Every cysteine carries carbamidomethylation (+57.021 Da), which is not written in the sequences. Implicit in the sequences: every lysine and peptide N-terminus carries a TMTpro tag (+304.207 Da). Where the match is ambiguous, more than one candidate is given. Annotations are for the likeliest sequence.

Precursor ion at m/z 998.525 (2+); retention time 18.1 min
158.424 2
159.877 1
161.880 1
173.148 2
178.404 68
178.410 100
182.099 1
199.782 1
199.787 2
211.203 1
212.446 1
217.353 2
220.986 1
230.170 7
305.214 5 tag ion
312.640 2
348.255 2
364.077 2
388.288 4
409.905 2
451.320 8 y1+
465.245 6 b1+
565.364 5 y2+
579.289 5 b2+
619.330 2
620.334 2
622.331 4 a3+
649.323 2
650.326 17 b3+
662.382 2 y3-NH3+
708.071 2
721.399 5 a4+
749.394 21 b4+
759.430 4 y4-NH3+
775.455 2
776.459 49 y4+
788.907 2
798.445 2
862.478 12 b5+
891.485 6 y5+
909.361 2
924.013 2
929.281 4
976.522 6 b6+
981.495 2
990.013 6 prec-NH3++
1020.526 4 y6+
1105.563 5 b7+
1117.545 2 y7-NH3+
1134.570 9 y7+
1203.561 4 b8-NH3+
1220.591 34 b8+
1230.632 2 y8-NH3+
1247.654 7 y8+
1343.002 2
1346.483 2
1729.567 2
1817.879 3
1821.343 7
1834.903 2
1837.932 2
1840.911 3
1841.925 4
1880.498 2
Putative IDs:
1) CNAVINEDPNNK (very strong)
Mods: only the fixed ones | Elemental formula: C71[13C]14H140N20[15N]4O28S | Source protein: Kinesin-like protein KIF1A (KIF1A, Q12756) | Location: 356-367 | Organism: Homo sapiens | Precursor neutral mass: 1995.035 Da

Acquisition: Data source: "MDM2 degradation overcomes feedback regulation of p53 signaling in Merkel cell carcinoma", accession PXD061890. The sample under study is from Homo sapiens. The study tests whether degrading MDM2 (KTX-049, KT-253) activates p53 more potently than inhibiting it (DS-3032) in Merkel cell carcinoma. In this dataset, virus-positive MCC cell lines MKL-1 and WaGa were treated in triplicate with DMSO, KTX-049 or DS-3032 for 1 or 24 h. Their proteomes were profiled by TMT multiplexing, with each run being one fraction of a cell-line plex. Digestion of the proteins employed trypsin. The instrument in this experiment was Orbitrap Fusion Lumos; ions were fragmented by HCD.